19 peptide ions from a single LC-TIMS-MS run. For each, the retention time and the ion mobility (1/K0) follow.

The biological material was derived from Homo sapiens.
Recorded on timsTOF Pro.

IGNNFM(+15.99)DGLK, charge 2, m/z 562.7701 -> 1/K0 0.874, RT 38.1 min
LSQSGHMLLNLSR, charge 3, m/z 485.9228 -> 1/K0 0.792, RT 45.6 min
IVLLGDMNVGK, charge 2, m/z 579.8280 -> 1/K0 0.914, RT 64.8 min
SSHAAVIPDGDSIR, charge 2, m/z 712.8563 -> 1/K0 0.974, RT 35.0 min
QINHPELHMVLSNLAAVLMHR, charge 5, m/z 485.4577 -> 1/K0 0.826, RT 88.0 min
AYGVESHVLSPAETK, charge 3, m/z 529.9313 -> 1/K0 0.806, RT 38.0 min
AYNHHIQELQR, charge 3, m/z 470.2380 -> 1/K0 0.805, RT 19.5 min
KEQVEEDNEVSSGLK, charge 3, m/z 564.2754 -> 1/K0 0.835, RT 27.6 min
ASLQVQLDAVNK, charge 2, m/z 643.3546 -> 1/K0 0.951, RT 49.1 min
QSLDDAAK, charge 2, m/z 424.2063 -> 1/K0 0.805, RT 13.8 min
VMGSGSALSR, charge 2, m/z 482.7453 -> 1/K0 0.831, RT 23.7 min
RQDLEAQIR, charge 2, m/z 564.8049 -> 1/K0 0.898, RT 24.8 min
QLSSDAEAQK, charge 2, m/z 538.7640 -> 1/K0 0.861, RT 13.6 min
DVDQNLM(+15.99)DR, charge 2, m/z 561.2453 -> 1/K0 0.867, RT 26.4 min
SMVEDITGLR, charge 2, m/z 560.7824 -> 1/K0 0.882, RT 57.3 min
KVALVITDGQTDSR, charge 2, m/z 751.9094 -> 1/K0 1.028, RT 36.5 min
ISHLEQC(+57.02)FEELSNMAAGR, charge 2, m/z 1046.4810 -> 1/K0 1.173, RT 74.4 min
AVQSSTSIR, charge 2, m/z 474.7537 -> 1/K0 0.824, RT 15.9 min
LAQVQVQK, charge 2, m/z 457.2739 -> 1/K0 0.807, RT 23.3 min